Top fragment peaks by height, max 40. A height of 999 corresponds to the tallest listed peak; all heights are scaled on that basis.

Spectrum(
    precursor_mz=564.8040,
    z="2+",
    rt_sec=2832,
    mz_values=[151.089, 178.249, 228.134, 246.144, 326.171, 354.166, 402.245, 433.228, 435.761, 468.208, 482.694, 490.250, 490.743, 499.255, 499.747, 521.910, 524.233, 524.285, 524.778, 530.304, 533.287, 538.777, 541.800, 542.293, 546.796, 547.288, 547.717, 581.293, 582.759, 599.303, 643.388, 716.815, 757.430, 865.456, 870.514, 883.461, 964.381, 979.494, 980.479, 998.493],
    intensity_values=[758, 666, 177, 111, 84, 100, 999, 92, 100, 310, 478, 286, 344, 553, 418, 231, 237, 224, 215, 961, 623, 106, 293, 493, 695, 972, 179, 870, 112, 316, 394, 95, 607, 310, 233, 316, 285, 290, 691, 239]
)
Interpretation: EEINLQRNI (very high)
Mods: none | Chemical formula: C47H81N15O17 | Monoisotopic mass: 1127.5935 Da | Matched intensity: 52% | Backbone bonds with an ion: 7 of 8 | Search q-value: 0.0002 | From protein: Microcephalin (MCPH1, Q8NEM0) | Neutral mass: 1127.593 Da
What each peak is: 402.245 (y(3)), 530.304 (y(4)), 581.293 (b(5)-H2O), 980.479 (b(8)-NH3), 757.430 (y(6)), 499.255 (b(8)(2+)), 643.388 (y(5)), 490.743 (b(8)-NH3(2+)), 599.303 (b(5)), 883.461 (b(7)), 468.208 (b(4)-H2O), 865.456 (b(7)-H2O), 979.494 (b(8)-H2O), 490.250 (b(8)-H2O(2+)), 870.514 (y(7)), 228.134 (y(2)-H2O), 246.144 (y(2)), 354.166 (b(3)-H2O), 435.761 (y(7)(2+)), 433.228 (b(7)-H2O(2+))

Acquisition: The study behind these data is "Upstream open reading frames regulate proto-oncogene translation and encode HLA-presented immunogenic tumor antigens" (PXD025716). Source organism: Homo sapiens. Recorded for this sample: material: CD34-enriched hematopoietic progenitor cells from mobilized blood; clinical group: benign (no hematological malignancy); extract: HLA class I peptides (W6/32 immunoaffinity); method: nano-LC-MS/MS, Orbitrap Fusion Lumos, CID, positive. Prep note: protease digestion skipped. Fragmentation method: CID.